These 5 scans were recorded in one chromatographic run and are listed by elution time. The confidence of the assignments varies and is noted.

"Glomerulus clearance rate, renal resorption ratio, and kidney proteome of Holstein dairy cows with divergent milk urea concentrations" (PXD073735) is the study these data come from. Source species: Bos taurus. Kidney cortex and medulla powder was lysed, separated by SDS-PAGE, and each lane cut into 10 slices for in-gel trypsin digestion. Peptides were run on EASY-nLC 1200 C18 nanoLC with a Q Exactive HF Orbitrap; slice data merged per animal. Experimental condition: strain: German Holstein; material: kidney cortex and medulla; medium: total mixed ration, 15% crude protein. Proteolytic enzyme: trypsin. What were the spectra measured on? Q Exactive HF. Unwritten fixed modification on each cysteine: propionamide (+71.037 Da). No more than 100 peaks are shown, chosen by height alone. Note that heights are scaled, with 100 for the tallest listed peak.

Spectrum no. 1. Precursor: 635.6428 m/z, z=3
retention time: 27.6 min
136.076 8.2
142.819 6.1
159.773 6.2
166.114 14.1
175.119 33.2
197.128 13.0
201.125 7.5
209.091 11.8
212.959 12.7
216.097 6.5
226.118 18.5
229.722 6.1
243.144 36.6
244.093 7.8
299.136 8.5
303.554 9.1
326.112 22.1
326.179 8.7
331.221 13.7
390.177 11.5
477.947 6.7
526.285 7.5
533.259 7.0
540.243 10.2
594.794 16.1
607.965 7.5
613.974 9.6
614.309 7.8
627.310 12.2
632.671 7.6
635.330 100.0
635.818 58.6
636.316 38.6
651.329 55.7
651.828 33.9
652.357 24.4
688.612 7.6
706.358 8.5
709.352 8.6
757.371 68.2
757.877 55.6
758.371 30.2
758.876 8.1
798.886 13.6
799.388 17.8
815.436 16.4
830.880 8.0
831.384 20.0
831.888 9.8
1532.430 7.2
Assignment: NKM[Oxidation]PDLPGAAGEPYDRR isolated at M+2
ID confidence: high, 90%
Mods: oxidation on M3
Interpreted peaks:
y1+	175.119
y2+	331.221
y2++	166.114
y5+	706.358
y11++	594.794
y12++	651.329
y14++	757.371
y15++	830.880
b2+	243.144
b3+	390.177
y15-CH4SO++	798.886
b2-NH3+	226.118
b3-CH4SO+	326.179
immonium Y	136.076
y12++ isotope	651.828
y14++ isotope	757.877
y15-CH4SO++ isotope	799.388
y15++ isotope	831.384
y15++ 2nd isotope	831.888

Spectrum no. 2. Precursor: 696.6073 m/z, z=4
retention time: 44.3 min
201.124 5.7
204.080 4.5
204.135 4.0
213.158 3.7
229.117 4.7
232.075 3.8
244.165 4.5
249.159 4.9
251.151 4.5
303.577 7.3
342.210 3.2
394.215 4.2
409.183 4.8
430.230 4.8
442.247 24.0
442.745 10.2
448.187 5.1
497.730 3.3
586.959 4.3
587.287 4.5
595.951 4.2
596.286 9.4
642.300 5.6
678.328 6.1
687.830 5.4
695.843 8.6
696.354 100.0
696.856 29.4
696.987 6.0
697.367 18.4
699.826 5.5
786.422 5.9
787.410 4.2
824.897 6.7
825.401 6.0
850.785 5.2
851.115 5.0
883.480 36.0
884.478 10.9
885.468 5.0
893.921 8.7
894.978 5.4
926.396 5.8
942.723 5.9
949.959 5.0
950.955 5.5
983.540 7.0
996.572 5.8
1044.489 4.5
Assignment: GCGPEKDHVYLQLHHLPPAQLAMR isolated at M+2
ID confidence: high, 90%
Mods: only the fixed ones
Protein match: Succinate dehydrogenase [ubiquinone] flavoprotein subunit, mitochondrial (SDHA, P31039)
Position in protein: 357-380
Species: Bos taurus
Interpreted peaks:
y7+	786.422
y8+	883.480
y8++	442.247
y9+	996.572
y22+++	850.785
b2+	232.075
b8++	448.187
b9++	497.730
b12++	699.826
b14++	824.897
b15+++	595.951
b16++	949.959
a2+	204.080
int. LH	251.151
y8++ isotope	442.745
b15+++ isotope	596.286
b14++ isotope	825.401
y22+++ isotope	851.115
y8+ isotope	884.478

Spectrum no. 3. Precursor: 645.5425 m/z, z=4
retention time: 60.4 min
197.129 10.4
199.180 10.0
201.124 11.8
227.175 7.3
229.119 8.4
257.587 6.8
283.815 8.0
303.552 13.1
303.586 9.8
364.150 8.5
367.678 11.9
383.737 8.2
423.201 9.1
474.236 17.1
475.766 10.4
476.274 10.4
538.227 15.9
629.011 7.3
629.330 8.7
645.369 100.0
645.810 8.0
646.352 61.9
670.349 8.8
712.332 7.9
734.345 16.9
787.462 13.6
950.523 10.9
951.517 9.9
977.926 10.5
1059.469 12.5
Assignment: EMAPHMAEWDQKELFPVDTM[Oxidation]R isolated at M+2
ID confidence: very low, 30%
Alternative assignments: EMAPHMAEWDQ[Deamidated]KELFPVDTM[Oxidation]R isolated at M+1 (very low, 25%); anything else (low, 45%)
Either deamidation, or the instrument picked a heavier isotope.
Interpreted peaks, taking the likeliest candidate:
y3+	423.201
y4+	538.227
y6+	734.345
y6++	367.678
y6-CH4SO+	670.349

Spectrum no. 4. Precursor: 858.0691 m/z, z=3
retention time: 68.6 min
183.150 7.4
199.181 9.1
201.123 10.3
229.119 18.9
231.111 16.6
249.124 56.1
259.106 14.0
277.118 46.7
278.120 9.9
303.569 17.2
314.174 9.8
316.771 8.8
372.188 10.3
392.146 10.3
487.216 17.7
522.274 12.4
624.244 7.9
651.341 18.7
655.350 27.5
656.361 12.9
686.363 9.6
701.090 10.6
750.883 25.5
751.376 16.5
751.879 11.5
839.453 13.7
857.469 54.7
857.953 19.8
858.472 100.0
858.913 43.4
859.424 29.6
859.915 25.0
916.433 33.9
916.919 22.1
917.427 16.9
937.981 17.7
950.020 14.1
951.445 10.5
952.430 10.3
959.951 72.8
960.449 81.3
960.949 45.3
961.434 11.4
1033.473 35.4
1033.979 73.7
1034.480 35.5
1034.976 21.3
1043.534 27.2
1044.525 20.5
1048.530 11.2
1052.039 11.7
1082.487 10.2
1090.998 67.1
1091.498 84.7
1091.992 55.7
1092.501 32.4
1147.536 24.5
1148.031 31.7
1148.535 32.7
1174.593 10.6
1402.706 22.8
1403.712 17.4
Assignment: EFIDFSDTDEVFRGQEPGPAASR isolated at M+2
ID confidence: high, 90%
Mods: none
Protein match: Exportin-4 (XPO4, F1MVW4)
Position in protein: 926-948
Species: Bos taurus
Interpreted peaks:
y7+	655.350
y13++	686.363
y14++	750.883
y17++	916.433
y18++	959.951
y19++	1033.473
y20++	1090.998
y21++	1147.536
b2+	277.118
y18-NH3++	951.445
y20-NH3++	1082.487
b2-H2O+	259.106
b3-H2O+	372.188
b4-H2O+	487.216
a2+	249.124
int. ID-CO	201.123
int. ID	229.119
b2+ isotope	278.120
y18++ isotope	960.449
y18++ 2nd isotope	960.949
y19++ isotope	1033.979
y19++ 2nd isotope	1034.480
y19++ 3rd isotope	1034.976
y20++ isotope	1091.498
y20++ 2nd isotope	1091.992
y20++ 3rd isotope	1092.501
y21++ isotope	1148.031
y21++ 2nd isotope	1148.535

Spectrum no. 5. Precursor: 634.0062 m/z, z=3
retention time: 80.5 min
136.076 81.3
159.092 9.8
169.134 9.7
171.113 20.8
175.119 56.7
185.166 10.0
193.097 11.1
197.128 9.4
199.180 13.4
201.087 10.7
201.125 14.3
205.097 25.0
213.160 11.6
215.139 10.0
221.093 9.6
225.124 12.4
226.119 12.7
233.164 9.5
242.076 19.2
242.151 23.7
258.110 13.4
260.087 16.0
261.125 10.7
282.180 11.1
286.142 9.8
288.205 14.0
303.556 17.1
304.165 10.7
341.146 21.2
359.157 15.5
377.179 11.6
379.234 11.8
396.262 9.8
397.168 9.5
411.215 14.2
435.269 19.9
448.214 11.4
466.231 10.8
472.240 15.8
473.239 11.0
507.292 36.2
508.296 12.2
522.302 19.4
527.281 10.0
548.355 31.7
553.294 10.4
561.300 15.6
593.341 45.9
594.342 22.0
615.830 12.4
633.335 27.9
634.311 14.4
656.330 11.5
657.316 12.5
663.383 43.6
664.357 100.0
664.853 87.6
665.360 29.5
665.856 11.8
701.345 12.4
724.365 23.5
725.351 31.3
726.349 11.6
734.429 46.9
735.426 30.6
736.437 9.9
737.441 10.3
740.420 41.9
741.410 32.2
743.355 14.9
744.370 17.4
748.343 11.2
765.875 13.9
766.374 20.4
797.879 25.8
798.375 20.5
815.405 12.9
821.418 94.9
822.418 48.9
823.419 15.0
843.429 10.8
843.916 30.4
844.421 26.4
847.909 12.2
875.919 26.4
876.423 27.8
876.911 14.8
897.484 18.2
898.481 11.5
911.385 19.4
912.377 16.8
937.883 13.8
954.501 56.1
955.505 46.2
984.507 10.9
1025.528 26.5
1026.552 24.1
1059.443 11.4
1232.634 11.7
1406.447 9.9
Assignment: DGSVLVPPALQPYLGTDR isolated at M+2
ID confidence: very high, 99%
Mods: none
Protein match: Serine--tRNA ligase, mitochondrial (SARS2, Q9N0F3)
Position in protein: 472-489
Species: Bos taurus
Interpreted peaks:
y1+	175.119
y4+	448.214
y5+	561.300
y6+	724.365
y7+	821.418
y7++	411.215
y11++	615.830
y12++	664.357
b3+	260.087
b4+	359.157
b5+	472.240
y8-H2O++	466.231
b3-H2O+	242.076
b4-H2O+	341.146
b6-H2O+	553.294
int. PAL	282.180
int. PPAL	379.234
int. PPALQ	507.292
immonium Y	136.076
int. PPALQ isotope	508.296
y12++ isotope	664.853
y12++ 2nd isotope	665.360
y12++ 3rd isotope	665.856
y7+ isotope	822.418
y7+ 2nd isotope	823.419